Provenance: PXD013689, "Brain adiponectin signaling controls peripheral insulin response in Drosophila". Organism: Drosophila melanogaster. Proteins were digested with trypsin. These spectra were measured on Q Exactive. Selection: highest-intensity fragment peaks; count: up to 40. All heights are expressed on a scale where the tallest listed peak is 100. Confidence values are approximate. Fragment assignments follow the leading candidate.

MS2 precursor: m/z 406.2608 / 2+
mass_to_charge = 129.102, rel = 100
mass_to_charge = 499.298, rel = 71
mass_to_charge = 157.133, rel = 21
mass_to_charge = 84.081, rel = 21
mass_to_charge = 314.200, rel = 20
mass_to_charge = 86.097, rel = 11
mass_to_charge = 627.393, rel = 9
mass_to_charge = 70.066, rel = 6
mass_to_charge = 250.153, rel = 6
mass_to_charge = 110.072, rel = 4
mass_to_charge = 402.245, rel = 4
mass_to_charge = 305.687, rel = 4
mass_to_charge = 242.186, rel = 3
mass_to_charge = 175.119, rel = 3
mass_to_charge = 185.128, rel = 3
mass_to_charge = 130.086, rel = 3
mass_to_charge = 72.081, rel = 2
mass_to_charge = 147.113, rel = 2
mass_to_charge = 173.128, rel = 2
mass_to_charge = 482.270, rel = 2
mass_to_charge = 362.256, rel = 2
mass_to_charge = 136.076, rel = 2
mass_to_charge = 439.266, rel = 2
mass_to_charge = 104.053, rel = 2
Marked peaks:
175.119  y1
402.245  y4
499.298  y5
250.153  y5^2
627.393  y6
314.200  y6^2
185.128  b2
482.270  y5-NH3
305.687  y6-NH3^2
157.133  a2
242.186  int IK
70.066  imm. P
84.081  imm. K-NH3
86.097  imm. L/I
Rank 1: AIKPGLGR - 98%
Modifications: none | Elemental formula: C36H66N12O9 | Precursor error: -0.6 ppm | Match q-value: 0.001 | Protein match: Translocating chain-associated membrane protein (TRAM, Q9U1L3) | Order not shown by the fragments: A1-I2, G5-G7